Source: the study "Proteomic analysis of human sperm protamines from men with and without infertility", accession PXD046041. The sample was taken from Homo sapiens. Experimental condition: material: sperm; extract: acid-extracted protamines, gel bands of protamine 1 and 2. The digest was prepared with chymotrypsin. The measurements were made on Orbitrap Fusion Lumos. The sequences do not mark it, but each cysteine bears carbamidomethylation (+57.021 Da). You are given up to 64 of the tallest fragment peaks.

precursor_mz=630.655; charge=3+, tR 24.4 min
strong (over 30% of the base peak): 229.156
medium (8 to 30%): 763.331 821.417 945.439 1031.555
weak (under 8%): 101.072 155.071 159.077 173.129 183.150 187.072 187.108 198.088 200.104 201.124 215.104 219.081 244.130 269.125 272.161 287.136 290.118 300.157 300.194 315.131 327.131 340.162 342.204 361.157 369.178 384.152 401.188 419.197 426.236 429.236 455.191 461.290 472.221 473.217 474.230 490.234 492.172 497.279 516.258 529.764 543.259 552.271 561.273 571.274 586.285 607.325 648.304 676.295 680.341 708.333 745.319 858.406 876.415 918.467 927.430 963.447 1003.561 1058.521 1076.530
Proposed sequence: SLAM[Oxidation]AASDISLLDAQSAPL
Probability: 0.99
Elemental formula: C80H136N20O30S | Calculated monoisotopic mass: 1888.9452 Da | Matched intensity: 71% | Cleavages seen: 12 of 18 | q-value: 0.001 | Measured neutral mass: 1888.943 Da
Peak assignments: 229.156 = y2+; 300.194 = y3+; 201.124 = b2+; 272.161 = b3+; 419.197 = b4+; 490.234 = b5+; 561.273 = b6+; 648.304 = b7+; 763.331 = b8+; 876.415 = b9+; 963.447 = b10+; 1076.530 = b11+; 401.188 = b4-H2O+; 426.236 = b5-CH4SO+; 472.221 = b5-H2O+; 543.259 = b6-H2O+; 745.319 = b8-H2O+; 858.406 = b9-H2O+; 945.439 = b10-H2O+; 1058.521 = b11-H2O+; 173.129 = a2+; 159.077 = int AS; 187.072 = int DA; 200.104 = int AQ; 219.081 = int AM[Oxidation]; 269.125 = int AQS-H2O; 287.136 = int AQS; 290.118 = int AM[Oxidation]A; 300.157 = int LDA; 315.131 = int DAQ; 342.204 = int LLD; 361.157 = int AM[Oxidation]AA; 429.236 = int DISL; 101.072 = Imm-Q